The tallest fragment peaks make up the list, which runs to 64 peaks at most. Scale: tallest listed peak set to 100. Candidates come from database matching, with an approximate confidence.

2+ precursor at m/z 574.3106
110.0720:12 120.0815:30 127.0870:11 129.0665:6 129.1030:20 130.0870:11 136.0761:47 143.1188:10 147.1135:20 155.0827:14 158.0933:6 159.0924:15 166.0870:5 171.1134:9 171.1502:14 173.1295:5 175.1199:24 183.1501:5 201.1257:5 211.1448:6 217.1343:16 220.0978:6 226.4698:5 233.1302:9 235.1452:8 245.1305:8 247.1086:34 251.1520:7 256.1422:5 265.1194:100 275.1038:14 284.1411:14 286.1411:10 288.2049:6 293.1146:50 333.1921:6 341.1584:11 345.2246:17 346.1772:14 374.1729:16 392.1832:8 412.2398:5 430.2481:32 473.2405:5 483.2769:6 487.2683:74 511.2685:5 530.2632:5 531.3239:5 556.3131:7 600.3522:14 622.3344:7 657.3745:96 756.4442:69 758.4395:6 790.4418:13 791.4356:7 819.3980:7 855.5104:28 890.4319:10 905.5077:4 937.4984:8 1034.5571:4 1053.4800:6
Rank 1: EYVVGIGPWK
Certainty: confident
Other contenders: none
Error: -0.6 ppm
Explained intensity: 65%
Cleavages seen: 8 of 9
Observed mass: 1146.607 Da
Residues the ladder does not order: E1-Y2
Interpreted peaks: 127.0870 internal GP-CO, 129.1030 y1-H2O, 130.0870 y1-NH3, 136.0761 imm(Y), 143.1188 internal GI-CO, 147.1135 y1, 155.0827 internal GP, 159.0924 imm(W), 171.1134 internal GI, 265.1194 a2, 275.1038 b2-H2O, 284.1411 internal PW, 293.1146 b2, 333.1921 y2, 374.1729 b3-H2O, 392.1832 b3, 430.2481 y3, 473.2405 b4-H2O, 487.2683 y4, 530.2632 b5-H2O, 600.3522 y5, 657.3745 y6, 756.4442 y7, 855.5104 y8

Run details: Digestion enzyme: trypsin. Acquired with HCD fragmentation.